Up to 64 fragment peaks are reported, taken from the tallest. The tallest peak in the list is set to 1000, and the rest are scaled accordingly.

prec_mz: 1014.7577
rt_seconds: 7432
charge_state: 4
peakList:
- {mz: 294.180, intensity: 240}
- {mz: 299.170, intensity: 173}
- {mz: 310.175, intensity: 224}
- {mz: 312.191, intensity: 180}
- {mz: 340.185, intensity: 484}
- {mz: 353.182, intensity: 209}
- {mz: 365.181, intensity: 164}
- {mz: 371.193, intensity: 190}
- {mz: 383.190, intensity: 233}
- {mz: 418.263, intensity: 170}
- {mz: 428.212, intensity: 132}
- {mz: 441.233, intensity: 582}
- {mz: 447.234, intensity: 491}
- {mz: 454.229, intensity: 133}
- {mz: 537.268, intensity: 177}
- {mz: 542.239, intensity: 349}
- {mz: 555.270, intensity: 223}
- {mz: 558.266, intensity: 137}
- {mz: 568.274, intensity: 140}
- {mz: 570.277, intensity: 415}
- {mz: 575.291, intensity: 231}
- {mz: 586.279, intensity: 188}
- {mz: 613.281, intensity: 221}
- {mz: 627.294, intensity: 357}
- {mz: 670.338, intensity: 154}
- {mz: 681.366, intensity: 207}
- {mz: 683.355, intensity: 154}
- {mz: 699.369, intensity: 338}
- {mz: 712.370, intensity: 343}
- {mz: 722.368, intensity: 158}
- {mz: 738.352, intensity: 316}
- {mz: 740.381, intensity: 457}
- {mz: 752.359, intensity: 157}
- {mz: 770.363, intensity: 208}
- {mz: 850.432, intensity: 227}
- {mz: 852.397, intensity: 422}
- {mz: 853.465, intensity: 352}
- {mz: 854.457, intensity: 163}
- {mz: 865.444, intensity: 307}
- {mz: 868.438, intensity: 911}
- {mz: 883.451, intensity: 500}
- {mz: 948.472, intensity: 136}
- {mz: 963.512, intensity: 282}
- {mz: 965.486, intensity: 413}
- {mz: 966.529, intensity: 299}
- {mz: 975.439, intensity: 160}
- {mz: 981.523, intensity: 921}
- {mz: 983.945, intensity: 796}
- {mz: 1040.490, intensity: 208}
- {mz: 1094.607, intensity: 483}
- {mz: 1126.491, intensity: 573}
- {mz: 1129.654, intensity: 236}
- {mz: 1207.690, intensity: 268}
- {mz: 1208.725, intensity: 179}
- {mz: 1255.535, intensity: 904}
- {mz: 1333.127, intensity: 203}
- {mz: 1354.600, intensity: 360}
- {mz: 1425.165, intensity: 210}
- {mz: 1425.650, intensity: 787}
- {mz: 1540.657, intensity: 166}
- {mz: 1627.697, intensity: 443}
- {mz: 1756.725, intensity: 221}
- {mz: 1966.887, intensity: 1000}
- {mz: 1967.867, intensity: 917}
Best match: IIPTLEEGLQLPSPTATSQLPLESDAVEC[+57.0215]LN[+0.9840]YQHYK - very weak, 30% or anything else - moderate, 70%
Measured neutral mass: 4055.002 Da
Peaks accounted for: {"310.175": "y2", "447.234": "y3", "575.291": "y4", "738.352": "y5", "1126.491": "y8", "1255.535": "y9", "1354.600": "y10", "1425.650": "y11", "1540.657": "y12", "1627.697": "y13", "1756.725": "y14", "1966.887": "y16", "983.945": "y16²⁺", "1040.490": "y17²⁺", "1333.127": "y23²⁺", "1425.165": "y25²⁺", "853.465": "b8", "1094.607": "b10", "1207.690": "b11", "558.266": "y4-NH3", "975.439": "y16-NH3²⁺", "294.180": "int. IPT-H2O", "299.170": "int. GLQ", "312.191": "int. IPT", "340.185": "int. PLE", "371.193": "int. PTAT", "383.190": "int. PSPT", "428.212": "int. EGLQ", "441.233": "int. PTLE", "454.229": "int. PSPTA", "570.277": "int. PTLEE", "586.279": "int. PTATSQ", "613.281": "int. PLESDA", "627.294": "int. PTLEEG"}

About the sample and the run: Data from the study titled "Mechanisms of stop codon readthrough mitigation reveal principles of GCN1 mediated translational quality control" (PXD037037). The study covers Caenorhabditis elegans and Homo sapiens. The digesting enzyme was trypsin. Fragmentation by HCD; spectra measured on Q Exactive HF.